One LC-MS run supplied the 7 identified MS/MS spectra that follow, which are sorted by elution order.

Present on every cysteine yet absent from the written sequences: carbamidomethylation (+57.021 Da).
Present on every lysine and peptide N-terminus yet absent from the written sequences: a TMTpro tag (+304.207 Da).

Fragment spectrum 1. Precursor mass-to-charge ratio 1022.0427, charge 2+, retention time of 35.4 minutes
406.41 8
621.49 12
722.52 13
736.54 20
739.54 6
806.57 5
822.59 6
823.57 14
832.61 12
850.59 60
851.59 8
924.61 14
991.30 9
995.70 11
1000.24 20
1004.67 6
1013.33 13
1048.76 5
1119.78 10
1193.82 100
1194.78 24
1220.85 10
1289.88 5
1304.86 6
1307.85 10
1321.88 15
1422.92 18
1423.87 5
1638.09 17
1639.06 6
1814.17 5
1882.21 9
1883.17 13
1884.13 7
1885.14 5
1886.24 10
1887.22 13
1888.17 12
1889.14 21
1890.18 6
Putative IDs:
1) TSQTQPTATSPLTSYR - high, 99%
Assigned peaks: 406.41 is b1; 621.49 is b3; 722.52 is b4; 736.54 is y6; 806.57 is y7-17; 822.59 is a5; 823.57 is y7; 832.61 is b5-18; 850.59 is b5; 851.59 is b5 13C; 924.61 is y8; 995.70 is y9; 1013.33 is prec-18^2; 1048.76 is b7; 1119.78 is b8; 1193.82 is y11; 1194.78 is y11 13C; 1220.85 is b9; 1289.88 is b10-18; 1304.86 is y12-17; 1307.85 is b10; 1321.88 is y12; 1422.92 is y13; 1423.87 is y13 13C; 1638.09 is y15; 1639.06 is y15 13C

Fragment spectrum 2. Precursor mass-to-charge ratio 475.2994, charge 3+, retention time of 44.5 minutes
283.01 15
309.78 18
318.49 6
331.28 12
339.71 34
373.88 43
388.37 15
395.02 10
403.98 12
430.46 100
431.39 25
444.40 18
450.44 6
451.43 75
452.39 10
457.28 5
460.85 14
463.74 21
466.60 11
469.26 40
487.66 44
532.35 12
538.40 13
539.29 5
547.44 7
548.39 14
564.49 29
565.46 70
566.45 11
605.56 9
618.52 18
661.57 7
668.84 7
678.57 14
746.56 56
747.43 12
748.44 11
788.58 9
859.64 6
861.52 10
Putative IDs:
1) ELAQLNK - fairly high, 95%
Assigned peaks: 373.88 is b4^2; 403.98 is y4^2; 430.46 is b5^2; 451.43 is y1; 452.39 is y1 13C; 469.26 is prec-18^3; 487.66 is b6^2; 548.39 is y2-17; 565.46 is y2; 566.45 is y2 13C; 618.52 is b3; 661.57 is y3-17; 678.57 is y3; 746.56 is b4; 747.43 is b4 13C; 859.64 is b5

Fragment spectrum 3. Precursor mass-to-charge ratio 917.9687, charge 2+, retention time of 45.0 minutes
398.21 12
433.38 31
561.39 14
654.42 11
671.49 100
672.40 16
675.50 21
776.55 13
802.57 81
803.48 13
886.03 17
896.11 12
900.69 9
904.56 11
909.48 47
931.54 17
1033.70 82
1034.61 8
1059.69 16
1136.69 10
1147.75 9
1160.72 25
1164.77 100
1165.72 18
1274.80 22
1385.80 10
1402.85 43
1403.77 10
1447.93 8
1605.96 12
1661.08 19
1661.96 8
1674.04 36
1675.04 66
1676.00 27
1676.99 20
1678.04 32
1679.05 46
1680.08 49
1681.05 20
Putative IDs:
1) QQNTQEMPWNVR - high, 99%
Assigned peaks: 433.38 is b1; 561.39 is b2; 654.42 is y5-17; 671.49 is y5; 672.40 is y5 13C; 675.50 is b3; 776.55 is b4; 802.57 is y6; 803.48 is y6 13C; 904.56 is b5; 931.54 is y7; 1033.70 is b6; 1034.61 is b6 13C; 1059.69 is y8; 1136.69 is a7; 1147.75 is b7-17; 1160.72 is y9; 1164.77 is b7; 1165.72 is b7 13C; 1274.80 is y10; 1385.80 is y11-17; 1402.85 is y11; 1403.77 is y11 13C; 1447.93 is b9; 1661.08 is b11; 1661.96 is b11 13C

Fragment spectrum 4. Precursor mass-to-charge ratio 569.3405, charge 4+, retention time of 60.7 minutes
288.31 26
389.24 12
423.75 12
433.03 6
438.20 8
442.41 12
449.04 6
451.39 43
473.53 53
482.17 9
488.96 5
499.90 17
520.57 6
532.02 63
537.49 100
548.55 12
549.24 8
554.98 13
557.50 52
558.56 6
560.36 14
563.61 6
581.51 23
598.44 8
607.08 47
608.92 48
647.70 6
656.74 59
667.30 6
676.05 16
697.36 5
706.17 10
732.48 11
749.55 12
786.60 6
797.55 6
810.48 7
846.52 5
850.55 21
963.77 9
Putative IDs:
1) ACQLSVVVDDKK - high, 99%
Assigned peaks: 389.24 is b4^2; 438.20 is y6^3; 442.41 is y2^2; 451.39 is y1; 473.53 is b6-18^2; 482.17 is b6^2; 532.02 is b7^2; 557.50 is y4^2; 581.51 is b8^2; 607.08 is y5^2; 656.74 is y6^2; 706.17 is y7^2; 749.55 is y8^2; 846.52 is b5-18; 963.77 is b6

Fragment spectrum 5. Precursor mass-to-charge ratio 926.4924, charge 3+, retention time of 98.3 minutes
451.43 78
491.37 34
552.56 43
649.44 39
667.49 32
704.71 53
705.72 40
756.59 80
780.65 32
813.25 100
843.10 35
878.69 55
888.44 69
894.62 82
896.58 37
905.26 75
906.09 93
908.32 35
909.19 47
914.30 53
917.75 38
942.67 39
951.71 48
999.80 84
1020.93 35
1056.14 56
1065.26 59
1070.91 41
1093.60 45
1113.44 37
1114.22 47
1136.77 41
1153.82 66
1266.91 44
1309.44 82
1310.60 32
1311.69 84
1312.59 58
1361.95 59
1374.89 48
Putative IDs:
1) ESQPEMSPALHLMQNLDTK - high, 99%
Assigned peaks: 451.43 is y1; 552.56 is y2; 649.44 is b3; 667.49 is y3; 756.59 is b11^2; 780.65 is y4; 813.25 is b12^2; 843.10 is y12^2; 878.69 is b13^2; 894.62 is y5; 942.67 is b14^2; 999.80 is b15^2; 1056.14 is b16^2; 1065.26 is y16^2; 1093.60 is b7; 1153.82 is y7; 1266.91 is y8; 1374.89 is b10

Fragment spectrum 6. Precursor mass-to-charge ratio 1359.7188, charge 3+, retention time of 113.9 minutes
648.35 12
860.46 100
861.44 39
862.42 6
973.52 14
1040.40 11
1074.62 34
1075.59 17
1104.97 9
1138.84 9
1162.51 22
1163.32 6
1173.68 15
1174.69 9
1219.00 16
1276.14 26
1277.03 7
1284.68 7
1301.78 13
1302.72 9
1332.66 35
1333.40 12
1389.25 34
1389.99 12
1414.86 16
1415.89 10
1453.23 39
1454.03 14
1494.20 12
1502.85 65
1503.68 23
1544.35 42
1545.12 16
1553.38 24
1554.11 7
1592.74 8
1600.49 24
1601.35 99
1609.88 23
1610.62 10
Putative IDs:
1) KINSSPNVNTTASGVEDLNIIQVTIPDDDNER - fairly high, 90%
Assigned peaks: 648.35 is y5; 860.46 is y7; 861.44 is y7 13C; 973.52 is y8; 1040.40 is b15^2; 1074.62 is y9; 1075.59 is y9 13C; 1104.97 is b16^2; 1138.84 is b5; 1162.51 is b17^2; 1173.68 is y10; 1174.69 is y10 13C; 1219.00 is b18^2; 1276.14 is b19^2; 1284.68 is y11-17; 1301.78 is y11; 1302.72 is y11 13C; 1332.66 is b20^2; 1389.25 is b21^2; 1414.86 is y12; 1415.89 is y12 13C; 1453.23 is b22^2; 1600.49 is b25-18^2; 1609.88 is b25^2

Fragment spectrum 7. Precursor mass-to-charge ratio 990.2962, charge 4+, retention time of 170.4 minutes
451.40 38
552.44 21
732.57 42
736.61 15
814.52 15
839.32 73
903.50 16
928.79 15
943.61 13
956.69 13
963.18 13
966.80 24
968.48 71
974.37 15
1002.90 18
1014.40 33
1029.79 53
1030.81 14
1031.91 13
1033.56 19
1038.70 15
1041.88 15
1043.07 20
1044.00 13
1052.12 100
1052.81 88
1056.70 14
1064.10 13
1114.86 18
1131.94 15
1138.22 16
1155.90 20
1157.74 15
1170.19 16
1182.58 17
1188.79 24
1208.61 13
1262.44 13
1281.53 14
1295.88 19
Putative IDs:
1) GAPEAIAGLCKPETVPVDFQNVLEDFTK - fairly high, 90%
Assigned peaks: 451.40 is y1; 552.44 is y2; 814.52 is y4; 839.32 is b11^2; 928.79 is y13^2; 943.61 is y5; 1002.90 is b14^2; 1038.70 is y6-18; 1052.12 is b15^2; 1056.70 is y6; 1155.90 is y7; 1281.53 is b19^2

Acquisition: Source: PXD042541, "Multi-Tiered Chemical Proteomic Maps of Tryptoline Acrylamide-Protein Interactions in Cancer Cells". Species: Homo sapiens. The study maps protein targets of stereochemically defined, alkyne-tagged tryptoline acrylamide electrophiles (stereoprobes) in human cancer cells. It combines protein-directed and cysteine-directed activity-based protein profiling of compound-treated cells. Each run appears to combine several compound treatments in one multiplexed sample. Conditions of this sample: strain: Ramos; material: cells. The peptides come from proteins digested with trypsin. These are CID spectra. Fragment m/z values are accurate only to about 0.5.